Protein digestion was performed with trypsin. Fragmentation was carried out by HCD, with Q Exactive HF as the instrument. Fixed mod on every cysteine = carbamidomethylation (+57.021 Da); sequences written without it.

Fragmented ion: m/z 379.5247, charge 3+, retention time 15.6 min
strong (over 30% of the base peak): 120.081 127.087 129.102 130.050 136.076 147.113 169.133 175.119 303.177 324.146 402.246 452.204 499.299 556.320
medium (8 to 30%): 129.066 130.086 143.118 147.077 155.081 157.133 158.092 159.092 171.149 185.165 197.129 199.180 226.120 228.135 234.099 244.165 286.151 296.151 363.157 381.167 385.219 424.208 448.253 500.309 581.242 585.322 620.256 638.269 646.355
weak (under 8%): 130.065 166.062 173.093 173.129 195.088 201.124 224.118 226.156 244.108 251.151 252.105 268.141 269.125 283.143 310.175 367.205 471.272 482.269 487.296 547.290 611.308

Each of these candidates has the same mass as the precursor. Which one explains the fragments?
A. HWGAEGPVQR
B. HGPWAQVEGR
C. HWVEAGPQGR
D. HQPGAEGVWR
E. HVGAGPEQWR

HWGAEGPVQR, choice A. b and y ions matched in the spectrum: 10 for A, 2 for B, 3 for C, 1 for D and 1 for E.

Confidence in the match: near certain
Peaks accounted for: 127.087 -> int. GP-CO; 129.066 -> int. GA; 155.081 -> int. GP; 158.092 -> y1-NH3; 159.092 -> immonium W; 169.133 -> int. PV-CO; 175.119 -> y1; 197.129 -> int. PV; 228.135 -> int. VQ; 244.108 -> int. WG; 286.151 -> y2-NH3; 296.151 -> a2; 303.177 -> y2; 324.146 -> b2; 363.157 -> b3-H2O; 381.167 -> b3; 385.219 -> y3-NH3; 402.246 -> y3; 424.208 -> a4; 452.204 -> b4; 482.269 -> y4-NH3; 499.299 -> y4; 556.320 -> y5; 581.242 -> b5; 620.256 -> b6-H2O; 638.269 -> b6